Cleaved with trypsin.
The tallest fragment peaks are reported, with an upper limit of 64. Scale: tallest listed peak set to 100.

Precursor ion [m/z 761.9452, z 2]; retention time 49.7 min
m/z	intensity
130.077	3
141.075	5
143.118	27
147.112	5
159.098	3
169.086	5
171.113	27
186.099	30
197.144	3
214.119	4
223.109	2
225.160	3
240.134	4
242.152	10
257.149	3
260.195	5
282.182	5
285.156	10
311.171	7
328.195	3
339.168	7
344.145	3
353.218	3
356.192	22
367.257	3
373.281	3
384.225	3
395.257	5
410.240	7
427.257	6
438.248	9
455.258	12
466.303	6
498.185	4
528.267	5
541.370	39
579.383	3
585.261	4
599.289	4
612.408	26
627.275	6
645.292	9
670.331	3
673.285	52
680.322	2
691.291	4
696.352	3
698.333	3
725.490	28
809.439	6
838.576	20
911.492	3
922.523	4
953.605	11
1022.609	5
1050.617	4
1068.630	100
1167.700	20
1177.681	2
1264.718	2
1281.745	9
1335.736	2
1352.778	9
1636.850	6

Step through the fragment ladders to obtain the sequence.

A neutral mass of 1521.876 Da follows from the precursor at m/z 761.9452 with charge 2+.

From the C-terminus, the y series, with water plus one proton (19.018) as its origin:
y1 147.112: +128.094 = K
y2 260.195: +113.083 = L/I
y3 373.281: +113.086 = L/I
y5 541.370: +168.089 = possibly A + P
y6 612.408: +71.038 = A
y7 725.490: +113.082 = L/I
y8 838.576: +113.086 = L/I
y9 953.605: +115.029 = D
y10 1068.630: +115.025 = tentatively D
y11 1167.700: +99.070 = V
y12 1281.745: +114.045 = N
y13 1352.778: +71.033 = A
Whole peptide (MH+) minus the last y ion: 170.11 = possibly A + V, or G + L/I

The b series is read from the N-terminus and starts from a proton (1.007):
b2 171.113: +170.106 = possibly A + V, or G + L/I
b3 242.152: +71.039 = A
b4 356.192: +114.040 = N
b5 455.258: +99.066 = V
b 911.492: +456.234 = unidentified residues

The steps fix (170.106 Da)ANV(115.025 Da)DLLA(168.089 Da)LLK, where a mass stands for residues that they leave open. L = Leu or Ile.

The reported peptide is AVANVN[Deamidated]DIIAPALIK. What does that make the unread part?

AV weighs 170.106, for the gap of 170.106.
N[Deamidated] weighs 115.027, for the gap of 115.025.
PA weighs 168.090, for the gap of 168.089.
The whole peptide comes to 1521.877 Da, against 1521.876 measured.

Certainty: 99%
Ions assigned: a2+ at 143.118, y1+ at 147.112, b2+ at 171.113, int. NV at 214.119, int. APA at 240.134, b3+ at 242.152, y2+ at 260.195, int. IAP at 282.182, int. VAN at 285.156, a4+ at 328.195, b4-NH3+ at 339.168, int. N[Deamidated]DI at 344.145, int. IAPA at 353.218, b4+ at 356.192, y3+ at 373.281, int. VANV at 384.225, b5+ at 455.258, y5+ at 541.370, y6+ at 612.408, y7+ at 725.490, y8+ at 838.576, b9+ at 911.492, y9+ at 953.605, y10-H2O+ at 1050.617, y10+ at 1068.630, y11+ at 1167.700, y12-NH3+ at 1264.718, y12+ at 1281.745, y13-NH3+ at 1335.736, y13+ at 1352.778